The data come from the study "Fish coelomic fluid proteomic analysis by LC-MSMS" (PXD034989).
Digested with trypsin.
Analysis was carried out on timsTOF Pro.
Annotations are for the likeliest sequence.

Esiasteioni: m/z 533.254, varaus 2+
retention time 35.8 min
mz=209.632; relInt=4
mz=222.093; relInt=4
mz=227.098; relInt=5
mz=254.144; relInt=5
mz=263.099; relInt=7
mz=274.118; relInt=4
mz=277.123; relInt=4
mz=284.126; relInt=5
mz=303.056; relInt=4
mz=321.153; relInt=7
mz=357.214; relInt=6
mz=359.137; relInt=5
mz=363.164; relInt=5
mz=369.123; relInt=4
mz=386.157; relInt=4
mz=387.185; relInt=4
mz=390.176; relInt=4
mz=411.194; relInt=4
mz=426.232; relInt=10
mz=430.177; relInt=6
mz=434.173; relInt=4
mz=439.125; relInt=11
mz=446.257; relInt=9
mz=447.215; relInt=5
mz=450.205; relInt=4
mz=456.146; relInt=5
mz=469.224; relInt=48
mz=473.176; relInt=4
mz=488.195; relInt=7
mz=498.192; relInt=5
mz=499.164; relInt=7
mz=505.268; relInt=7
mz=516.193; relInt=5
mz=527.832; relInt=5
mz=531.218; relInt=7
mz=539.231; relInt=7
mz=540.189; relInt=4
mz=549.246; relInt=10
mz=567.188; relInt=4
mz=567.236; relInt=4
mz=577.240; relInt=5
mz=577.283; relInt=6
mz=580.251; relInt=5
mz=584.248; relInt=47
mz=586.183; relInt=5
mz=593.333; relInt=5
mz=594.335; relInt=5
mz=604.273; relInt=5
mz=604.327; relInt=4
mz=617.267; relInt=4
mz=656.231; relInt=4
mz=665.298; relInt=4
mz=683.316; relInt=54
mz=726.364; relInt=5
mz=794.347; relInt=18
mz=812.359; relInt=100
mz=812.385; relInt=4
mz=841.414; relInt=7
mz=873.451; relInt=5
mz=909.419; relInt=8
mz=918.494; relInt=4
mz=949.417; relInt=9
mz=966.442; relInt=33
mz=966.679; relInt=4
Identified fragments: 469.224 is y3+; 584.248 is y4+; 683.316 is y5+; 812.359 is y6+; 909.419 is y7+; 966.442 is y8+; 321.153 is y2-NH3+; 665.298 is y5-H2O+; 794.347 is y6-H2O+; 949.417 is y8-NH3+; 284.126 is internal-GPE
Hits:
1. VGPEVDMYR 99%
Modifications: none; Chemical formula: C46H72N12O15S; Observed mass: 1064.493 Da